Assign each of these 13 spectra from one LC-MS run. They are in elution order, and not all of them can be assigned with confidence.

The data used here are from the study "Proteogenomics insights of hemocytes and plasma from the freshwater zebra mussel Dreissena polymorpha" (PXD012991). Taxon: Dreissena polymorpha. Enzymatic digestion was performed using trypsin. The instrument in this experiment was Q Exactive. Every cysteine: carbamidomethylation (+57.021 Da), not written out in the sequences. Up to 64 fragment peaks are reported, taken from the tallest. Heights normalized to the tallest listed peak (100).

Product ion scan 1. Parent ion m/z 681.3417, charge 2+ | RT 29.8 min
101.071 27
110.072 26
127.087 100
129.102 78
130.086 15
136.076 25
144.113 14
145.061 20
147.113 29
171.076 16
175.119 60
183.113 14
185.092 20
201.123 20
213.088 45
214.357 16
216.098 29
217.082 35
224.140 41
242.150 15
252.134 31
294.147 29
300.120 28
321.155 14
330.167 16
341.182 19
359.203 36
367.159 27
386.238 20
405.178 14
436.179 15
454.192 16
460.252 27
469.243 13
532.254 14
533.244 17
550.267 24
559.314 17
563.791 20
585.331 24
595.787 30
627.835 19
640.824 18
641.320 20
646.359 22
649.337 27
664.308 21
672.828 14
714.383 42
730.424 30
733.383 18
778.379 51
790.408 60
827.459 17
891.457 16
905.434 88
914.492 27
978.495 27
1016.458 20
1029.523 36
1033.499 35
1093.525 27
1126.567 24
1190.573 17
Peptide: K[Carbamyl]PDSIEVQQM[Oxidation]K [0.90]
Modifications: carbamylation on K1 and oxidation on M10 | Mass error: +2.3 ppm | Bonds covered: 9 of 10
Ion assignments: 101.071 -> imm Q, 129.102 -> y1-H2O, 130.086 -> y1-NH3, 144.113 -> a1, 147.113 -> y1, 252.134 -> b2-NH3, 294.147 -> y2, 300.120 -> int PDS, 330.167 -> int SIE, 367.159 -> b3-NH3, 405.178 -> y3-NH3, 454.192 -> b4-NH3, 532.254 -> y4-H2O, 533.244 -> y4-NH3, 550.267 -> y4, 563.791 -> y10-CH4SO++, 595.787 -> y10++, 641.320 -> int PDSIEV, 649.337 -> y5, 672.828 -> parent-NH3++, 714.383 -> y6-CH4SO, 778.379 -> y6, 827.459 -> y7-CH4SO, 891.457 -> y7, 914.492 -> y8-CH4SO, 978.495 -> y8, 1029.523 -> y9-CH4SO, 1093.525 -> y9, 1190.573 -> y10

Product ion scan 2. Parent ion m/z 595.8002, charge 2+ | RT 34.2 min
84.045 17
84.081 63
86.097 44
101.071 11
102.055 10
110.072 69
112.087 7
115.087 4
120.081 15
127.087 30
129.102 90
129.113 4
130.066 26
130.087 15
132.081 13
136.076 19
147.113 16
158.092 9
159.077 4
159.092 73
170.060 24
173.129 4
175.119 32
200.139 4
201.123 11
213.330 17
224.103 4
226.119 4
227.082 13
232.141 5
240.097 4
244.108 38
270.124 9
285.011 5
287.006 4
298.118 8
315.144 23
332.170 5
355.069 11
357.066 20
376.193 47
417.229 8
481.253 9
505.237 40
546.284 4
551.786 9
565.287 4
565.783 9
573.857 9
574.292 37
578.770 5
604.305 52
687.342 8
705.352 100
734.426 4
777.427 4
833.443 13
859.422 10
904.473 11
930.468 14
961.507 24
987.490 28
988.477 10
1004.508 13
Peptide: unknown

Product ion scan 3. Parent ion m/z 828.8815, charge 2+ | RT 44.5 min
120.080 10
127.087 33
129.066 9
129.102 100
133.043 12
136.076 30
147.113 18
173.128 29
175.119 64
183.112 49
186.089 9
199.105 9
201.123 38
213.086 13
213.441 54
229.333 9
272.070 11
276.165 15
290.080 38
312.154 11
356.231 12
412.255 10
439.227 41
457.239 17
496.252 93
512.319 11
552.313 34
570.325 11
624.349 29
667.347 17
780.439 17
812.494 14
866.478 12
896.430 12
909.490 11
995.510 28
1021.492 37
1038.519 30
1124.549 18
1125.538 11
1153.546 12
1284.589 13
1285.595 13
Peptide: VTECEEEIK[Carbamyl]GYTR [0.85]
Modifications: carbamylation on K9 | Mass error: +1.4 ppm | Bonds covered: 9 of 12
Ion assignments: 133.043 -> imm C(cam), 136.076 -> imm Y, 173.128 -> a2, 175.119 -> y1, 183.112 -> b2-H2O, 201.123 -> b2, 272.070 -> int EC-H2O, 276.165 -> y2, 290.080 -> int EC, 312.154 -> b3-H2O, 439.227 -> y3, 496.252 -> y4, 667.347 -> y5, 780.439 -> y6, 909.490 -> y7, 1021.492 -> y8-NH3, 1038.519 -> y8

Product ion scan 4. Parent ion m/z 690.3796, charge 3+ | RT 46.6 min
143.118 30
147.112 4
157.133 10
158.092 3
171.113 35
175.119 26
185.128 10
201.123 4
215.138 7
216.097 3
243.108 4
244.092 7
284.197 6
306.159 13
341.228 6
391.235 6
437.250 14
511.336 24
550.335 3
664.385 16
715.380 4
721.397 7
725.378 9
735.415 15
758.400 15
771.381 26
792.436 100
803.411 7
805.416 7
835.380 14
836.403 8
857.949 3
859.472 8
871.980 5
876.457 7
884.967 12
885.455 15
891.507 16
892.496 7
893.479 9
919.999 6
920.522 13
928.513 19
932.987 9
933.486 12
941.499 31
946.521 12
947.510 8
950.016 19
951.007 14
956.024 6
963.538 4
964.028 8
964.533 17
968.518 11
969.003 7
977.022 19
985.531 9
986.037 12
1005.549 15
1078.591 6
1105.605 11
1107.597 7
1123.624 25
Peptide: VALARPPGENTK[Carbamyl]GANLYVR [0.90]
Modifications: carbamylation on K12 | Mass error: -0.4 ppm | Bonds covered: 14 of 18
Ion assignments: 143.118 -> a2, 157.133 -> int AL-CO, 158.092 -> y1-NH3, 171.113 -> b2, 175.119 -> y1, 185.128 -> int AL, 216.097 -> int NT, 243.108 -> int GAN, 244.092 -> int EN, 284.197 -> b3, 341.228 -> int LAR, 437.250 -> y3, 511.336 -> b5, 550.335 -> y4, 664.385 -> y5, 735.415 -> y6, 771.381 -> y14-NH3++, 792.436 -> y7, 857.949 -> y15++, 884.967 -> y16-NH3++, 891.507 -> b9, 893.479 -> y16++, 941.499 -> y17-NH3++, 946.521 -> y8-NH3, 950.016 -> y17++, 963.538 -> y8, 977.022 -> y18-NH3++, 985.531 -> y18++, 986.037 -> y18++ 13C, 1005.549 -> b10

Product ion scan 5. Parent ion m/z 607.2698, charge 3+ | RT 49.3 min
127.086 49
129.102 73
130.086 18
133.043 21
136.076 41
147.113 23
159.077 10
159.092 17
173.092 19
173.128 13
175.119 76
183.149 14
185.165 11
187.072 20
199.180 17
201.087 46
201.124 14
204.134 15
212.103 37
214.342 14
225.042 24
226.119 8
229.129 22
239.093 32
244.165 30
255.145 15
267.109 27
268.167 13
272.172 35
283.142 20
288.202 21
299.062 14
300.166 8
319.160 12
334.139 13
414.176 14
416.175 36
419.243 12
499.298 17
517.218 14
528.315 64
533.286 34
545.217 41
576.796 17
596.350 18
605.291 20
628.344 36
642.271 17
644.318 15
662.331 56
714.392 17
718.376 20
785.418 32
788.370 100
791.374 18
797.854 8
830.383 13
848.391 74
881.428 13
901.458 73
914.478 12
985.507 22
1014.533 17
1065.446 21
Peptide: MFHEPIGCGEQ[Deamidated]NMLR [0.85] or MFHEPIGCGEQ[Deamidated]NMIR [0.05] or MFHEPIGCGEQN[Deamidated]MLR [0.05]
Modifications: deamidation on Q11 | Mass error: +1.3 ppm | Bonds covered: 11 of 14
Ion assignments, taking the likeliest candidate: 133.043 -> imm C(cam), 175.119 -> y1, 268.167 -> int PIG, 288.202 -> y2, 414.176 -> int FHE, 416.175 -> b3, 419.243 -> y3, 533.286 -> y4, 545.217 -> b4, 642.271 -> b5, 662.331 -> y5, 791.374 -> y6, 830.383 -> y7-H2O, 848.391 -> y7, 1065.446 -> y9

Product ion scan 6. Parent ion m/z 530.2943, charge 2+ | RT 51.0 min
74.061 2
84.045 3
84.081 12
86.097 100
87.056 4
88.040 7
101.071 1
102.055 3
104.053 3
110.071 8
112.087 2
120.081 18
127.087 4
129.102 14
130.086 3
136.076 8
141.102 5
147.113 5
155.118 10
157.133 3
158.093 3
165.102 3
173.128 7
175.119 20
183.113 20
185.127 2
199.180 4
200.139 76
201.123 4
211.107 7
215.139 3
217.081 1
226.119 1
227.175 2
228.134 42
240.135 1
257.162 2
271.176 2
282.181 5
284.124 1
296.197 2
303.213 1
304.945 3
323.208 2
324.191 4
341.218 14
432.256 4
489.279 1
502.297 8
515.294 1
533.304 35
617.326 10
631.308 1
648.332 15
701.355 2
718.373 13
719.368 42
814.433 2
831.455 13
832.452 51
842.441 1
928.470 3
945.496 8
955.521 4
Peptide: NLLSADK[Carbamyl]GAK [0.35]
Ion assignments: 84.081 -> imm K-NH3, 86.097 -> imm L/I, 87.056 -> a1, 88.040 -> imm D, 129.102 -> y1-H2O, 130.086 -> y1-NH3, 147.113 -> y1, 199.180 -> int LL-CO, 200.139 -> a2, 201.123 -> y2-NH3, 211.107 -> b2-NH3, 227.175 -> int LL, 228.134 -> b2, 257.162 -> y3-H2O, 323.208 -> b3-H2O, 324.191 -> b3-NH3, 341.218 -> b3, 701.355 -> y7-H2O, 719.368 -> y7, 832.452 -> y8, 842.441 -> b8

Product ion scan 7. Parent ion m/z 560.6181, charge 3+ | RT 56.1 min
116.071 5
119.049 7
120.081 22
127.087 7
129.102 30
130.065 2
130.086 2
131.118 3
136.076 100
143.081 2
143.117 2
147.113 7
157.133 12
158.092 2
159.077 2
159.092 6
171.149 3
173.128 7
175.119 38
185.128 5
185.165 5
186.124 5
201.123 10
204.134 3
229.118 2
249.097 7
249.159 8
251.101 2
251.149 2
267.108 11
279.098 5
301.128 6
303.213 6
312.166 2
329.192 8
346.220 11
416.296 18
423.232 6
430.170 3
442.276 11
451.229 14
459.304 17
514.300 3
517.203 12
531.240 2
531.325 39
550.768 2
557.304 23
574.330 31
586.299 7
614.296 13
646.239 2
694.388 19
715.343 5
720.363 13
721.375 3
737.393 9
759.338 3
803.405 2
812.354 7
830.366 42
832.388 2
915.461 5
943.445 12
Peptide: ALEHYTDLYDIK[Carbamyl]R [0.90]
Modifications: carbamylation on K12 | Mass error: +0.6 ppm | Bonds covered: 10 of 12
Ion assignments: 136.076 -> imm Y, 157.133 -> a2, 158.092 -> y1-NH3, 175.119 -> y1, 185.128 -> b2, 201.123 -> int DL-CO, 229.118 -> int DL, 249.097 -> int EH-H2O, 251.101 -> int YD-CO, 267.108 -> int EH, 279.098 -> int YD, 301.128 -> int HY, 329.192 -> y2-NH3, 346.220 -> y2, 423.232 -> a4, 430.170 -> int EHY, 442.276 -> y3-NH3, 451.229 -> b4, 459.304 -> y3, 517.203 -> int HYTD, 557.304 -> y4-NH3, 574.330 -> y4, 586.299 -> a5, 614.296 -> b5, 715.343 -> b6, 720.363 -> y5-NH3, 737.393 -> y5, 812.354 -> b7-H2O, 830.366 -> b7, 915.461 -> a8, 943.445 -> b8

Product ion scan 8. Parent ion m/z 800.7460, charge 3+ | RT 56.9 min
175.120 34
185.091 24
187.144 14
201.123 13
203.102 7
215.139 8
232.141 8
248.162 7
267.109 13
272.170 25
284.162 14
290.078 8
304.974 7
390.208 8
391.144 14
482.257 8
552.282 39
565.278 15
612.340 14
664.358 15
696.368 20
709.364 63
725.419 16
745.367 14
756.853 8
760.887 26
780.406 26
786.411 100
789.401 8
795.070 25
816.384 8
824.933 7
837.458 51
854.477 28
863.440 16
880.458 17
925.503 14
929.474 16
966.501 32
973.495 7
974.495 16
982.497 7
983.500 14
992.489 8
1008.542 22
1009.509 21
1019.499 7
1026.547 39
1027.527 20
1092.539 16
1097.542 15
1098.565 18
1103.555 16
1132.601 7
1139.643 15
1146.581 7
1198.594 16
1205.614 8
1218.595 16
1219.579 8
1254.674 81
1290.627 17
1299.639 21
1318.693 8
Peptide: AIRDGVIEATIDHEK[Carbamyl]GYVQSR [0.90]
Modifications: carbamylation on K15 | Mass error: -1.3 ppm | Bonds covered: 12 of 20
Ion assignments: 175.120 -> y1, 187.144 -> int TI-CO, 215.139 -> int TI, 267.109 -> int HE, 390.208 -> y3, 565.278 -> y9-NH3++, 612.340 -> b6, 696.368 -> b13++, 709.364 -> y6, 725.419 -> b7, 760.887 -> b14++, 795.070 -> parent-NH3+++, 837.458 -> b8-NH3, 854.477 -> b8, 863.440 -> y7-NH3, 880.458 -> y7, 925.503 -> b9, 992.489 -> y8-NH3, 1008.542 -> b10-H2O, 1009.509 -> y8, 1026.547 -> b10, 1139.643 -> b11, 1146.581 -> y9, 1254.674 -> b12

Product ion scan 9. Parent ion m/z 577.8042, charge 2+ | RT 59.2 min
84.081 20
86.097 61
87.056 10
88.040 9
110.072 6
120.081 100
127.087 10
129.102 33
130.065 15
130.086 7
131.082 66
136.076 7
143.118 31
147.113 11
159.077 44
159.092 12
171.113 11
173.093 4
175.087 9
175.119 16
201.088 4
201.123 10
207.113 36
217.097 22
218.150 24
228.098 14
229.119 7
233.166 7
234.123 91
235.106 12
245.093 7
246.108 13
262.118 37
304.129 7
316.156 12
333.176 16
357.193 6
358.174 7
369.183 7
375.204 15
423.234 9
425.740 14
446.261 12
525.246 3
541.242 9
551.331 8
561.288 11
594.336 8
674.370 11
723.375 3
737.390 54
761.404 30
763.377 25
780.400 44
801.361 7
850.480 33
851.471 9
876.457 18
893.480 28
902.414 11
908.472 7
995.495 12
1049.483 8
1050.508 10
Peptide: NFLGEK[Carbamyl]FTR [0.90]
Modifications: carbamylation on K6 | Mass error: +5.1 ppm | Bonds covered: 6 of 8
Ion assignments: 86.097 -> imm L/I, 87.056 -> a1, 120.081 -> imm F, 175.119 -> y1, 234.123 -> a2, 245.093 -> b2-NH3, 262.118 -> b2, 357.193 -> b3-H2O, 358.174 -> b3-NH3, 375.204 -> b3, 423.234 -> y3, 594.336 -> y4, 723.375 -> y5, 763.377 -> y6-NH3, 780.400 -> y6, 876.457 -> y7-NH3, 893.480 -> y7

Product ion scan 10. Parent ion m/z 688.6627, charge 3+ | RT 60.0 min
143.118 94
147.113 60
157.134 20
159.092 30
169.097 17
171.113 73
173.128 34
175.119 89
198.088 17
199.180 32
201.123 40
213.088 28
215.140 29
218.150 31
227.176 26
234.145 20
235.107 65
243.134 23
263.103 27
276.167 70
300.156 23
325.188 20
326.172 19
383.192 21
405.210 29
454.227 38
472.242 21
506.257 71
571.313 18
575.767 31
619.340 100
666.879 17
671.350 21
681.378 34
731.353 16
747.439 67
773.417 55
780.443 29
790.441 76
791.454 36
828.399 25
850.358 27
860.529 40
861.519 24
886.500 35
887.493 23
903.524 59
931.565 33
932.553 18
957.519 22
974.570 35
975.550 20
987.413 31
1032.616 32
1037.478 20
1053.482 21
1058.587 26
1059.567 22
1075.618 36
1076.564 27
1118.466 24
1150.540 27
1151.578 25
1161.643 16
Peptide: KLEEANFLMHEMENEAK picked at isotope +1 [0.50]
Ion assignments: 147.113 -> y1, 201.123 -> y2-NH3, 218.150 -> y2, 571.313 -> b5, 850.358 -> y7, 987.413 -> y8, 1076.564 -> b9, 1118.466 -> y9

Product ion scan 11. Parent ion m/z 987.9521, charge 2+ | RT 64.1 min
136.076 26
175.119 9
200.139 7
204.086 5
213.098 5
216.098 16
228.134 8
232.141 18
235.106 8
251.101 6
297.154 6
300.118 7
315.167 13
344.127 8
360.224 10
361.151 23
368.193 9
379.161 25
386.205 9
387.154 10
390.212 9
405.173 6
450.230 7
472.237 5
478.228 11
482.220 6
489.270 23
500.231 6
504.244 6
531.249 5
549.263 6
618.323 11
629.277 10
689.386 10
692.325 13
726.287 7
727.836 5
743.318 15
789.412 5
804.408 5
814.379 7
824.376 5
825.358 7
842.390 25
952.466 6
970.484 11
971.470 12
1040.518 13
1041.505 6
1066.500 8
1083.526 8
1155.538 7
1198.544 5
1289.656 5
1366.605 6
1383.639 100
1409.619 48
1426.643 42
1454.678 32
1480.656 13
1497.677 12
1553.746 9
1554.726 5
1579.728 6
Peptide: YSQVAPMDMYK[Carbamyl]EVNTR [0.90]
Modifications: carbamylation on K11 | Mass error: -4.0 ppm | Bonds covered: 12 of 15
Ion assignments: 136.076 -> imm Y, 175.119 -> y1, 251.101 -> b2, 297.154 -> int SQV-H2O, 315.167 -> int SQV, 344.127 -> int PMD, 361.151 -> b3-H2O, 379.161 -> b3, 386.205 -> int SQVA, 390.212 -> y3, 450.230 -> a4, 478.228 -> b4, 489.270 -> y4, 531.249 -> b5-H2O, 549.263 -> b5, 618.323 -> y5, 789.412 -> y6, 952.466 -> y7, 1066.500 -> y8-NH3, 1083.526 -> y8, 1198.544 -> y9, 1409.619 -> y11-NH3, 1426.643 -> y11, 1480.656 -> y12-NH3, 1497.677 -> y12, 1579.728 -> y13-NH3

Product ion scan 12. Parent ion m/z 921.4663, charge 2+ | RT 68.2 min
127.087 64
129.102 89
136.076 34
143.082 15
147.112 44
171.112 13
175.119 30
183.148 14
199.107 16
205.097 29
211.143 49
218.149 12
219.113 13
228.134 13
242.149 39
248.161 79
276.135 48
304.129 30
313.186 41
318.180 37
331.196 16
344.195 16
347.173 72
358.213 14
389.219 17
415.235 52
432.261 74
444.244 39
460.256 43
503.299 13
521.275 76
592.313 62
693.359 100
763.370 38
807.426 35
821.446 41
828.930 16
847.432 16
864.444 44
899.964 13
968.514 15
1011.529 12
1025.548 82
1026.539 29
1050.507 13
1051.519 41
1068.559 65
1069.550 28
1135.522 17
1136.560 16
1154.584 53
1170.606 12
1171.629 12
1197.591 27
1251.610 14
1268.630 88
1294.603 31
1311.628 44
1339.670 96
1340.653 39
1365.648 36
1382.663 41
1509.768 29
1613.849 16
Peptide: AAFGLANEGFK[Carbamyl]TACITK [0.80]
Ion assignments: 129.102 -> y1-H2O, 143.082 -> b2, 147.112 -> y1, 242.149 -> int GLA, 248.161 -> y2, 276.135 -> int AFG, 318.180 -> int FGL, 344.195 -> int K[Carbamyl]TA, 347.173 -> b4, 389.219 -> int AFGL, 432.261 -> a5, 460.256 -> b5, 521.275 -> y4, 592.313 -> y5, 693.359 -> y6, 847.432 -> y7-NH3, 1011.529 -> y8, 1051.519 -> y9-NH3, 1068.559 -> y9, 1197.591 -> y10, 1294.603 -> y11-NH3, 1311.628 -> y11, 1365.648 -> y12-NH3, 1382.663 -> y12

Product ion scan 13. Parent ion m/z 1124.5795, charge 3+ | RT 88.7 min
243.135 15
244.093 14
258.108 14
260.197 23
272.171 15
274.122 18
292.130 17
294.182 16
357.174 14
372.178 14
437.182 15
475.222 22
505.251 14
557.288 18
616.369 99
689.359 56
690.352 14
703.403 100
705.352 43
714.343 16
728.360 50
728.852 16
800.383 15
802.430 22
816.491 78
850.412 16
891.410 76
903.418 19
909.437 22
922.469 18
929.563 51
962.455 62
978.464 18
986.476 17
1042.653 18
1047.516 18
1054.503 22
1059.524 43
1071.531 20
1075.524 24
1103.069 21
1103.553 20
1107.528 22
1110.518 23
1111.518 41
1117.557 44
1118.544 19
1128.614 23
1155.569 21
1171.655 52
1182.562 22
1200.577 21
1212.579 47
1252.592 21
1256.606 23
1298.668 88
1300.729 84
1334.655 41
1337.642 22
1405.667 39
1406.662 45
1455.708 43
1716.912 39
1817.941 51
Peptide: AEFPK[Carbamyl]HTIM[Oxidation]AGNVVTGEMVEELLLSGADIIK [0.30]
Ion assignments: 244.093 -> int GAD, 260.197 -> y2, 372.178 -> int EEL, 616.369 -> y6, 703.403 -> y7, 728.360 -> b13++, 816.491 -> y8, 929.563 -> y9, 978.464 -> b18-NH3++, 1042.653 -> y10, 1300.729 -> y12, 1455.708 -> b13, 1716.912 -> y16, 1817.941 -> y17